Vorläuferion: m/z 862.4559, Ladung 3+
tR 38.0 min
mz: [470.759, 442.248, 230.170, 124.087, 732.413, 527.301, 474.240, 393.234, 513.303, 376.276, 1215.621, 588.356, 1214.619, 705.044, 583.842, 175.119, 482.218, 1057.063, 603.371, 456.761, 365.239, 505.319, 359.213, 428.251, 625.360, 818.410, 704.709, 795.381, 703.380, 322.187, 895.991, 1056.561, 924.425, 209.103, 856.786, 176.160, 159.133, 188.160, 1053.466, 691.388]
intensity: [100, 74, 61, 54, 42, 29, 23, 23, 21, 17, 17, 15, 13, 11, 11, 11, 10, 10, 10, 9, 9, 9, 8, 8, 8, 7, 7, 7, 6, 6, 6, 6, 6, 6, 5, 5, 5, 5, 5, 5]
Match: (+229.16)-EDAK(+229.16)GK(+229.16)SEEELAEC(+57.02)FR
Confidence: 0.90
Could also be: n/a
Formula: C102[13C]12H184N25[15N]3O37S; Error: +1.8 ppm; Intensity explained: 26%; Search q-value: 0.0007; Protein: Troponin C, skeletal muscle (Tnnc2, P20801); Location: 86-101; Order not shown by the fragments: A3-E8, L11-E13
Labelled peaks:
230.170: whole tag
474.240: b2
705.044: y14³⁺ 13C
175.119: y1
482.218: y3
1057.063: y14²⁺ 13C
359.213: b1
704.709: y14³⁺
795.381: y6
322.187: y2
895.991: b10²⁺
1056.561: y14²⁺
924.425: y7
856.786: precursor-NH3³⁺
1053.466: y8

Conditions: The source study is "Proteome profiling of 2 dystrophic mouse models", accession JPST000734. The sample derives from Mus musculus. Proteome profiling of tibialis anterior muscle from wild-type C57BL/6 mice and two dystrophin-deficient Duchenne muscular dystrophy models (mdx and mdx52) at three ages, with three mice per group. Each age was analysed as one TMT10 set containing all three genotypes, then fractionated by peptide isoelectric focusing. Conditions of this sample: strain: C57BL/6 background; material: tibialis anterior muscle; health: mixed: healthy and Duchenne muscular dystrophy models; time: 16 weeks of age; multiplexed genotypes: wild type, mdx, mdx52 (3 mice each); fraction: IEF fraction 43. Digestion protease: trypsin. Recorded with HCD fragmentation (instrument: Q Exactive).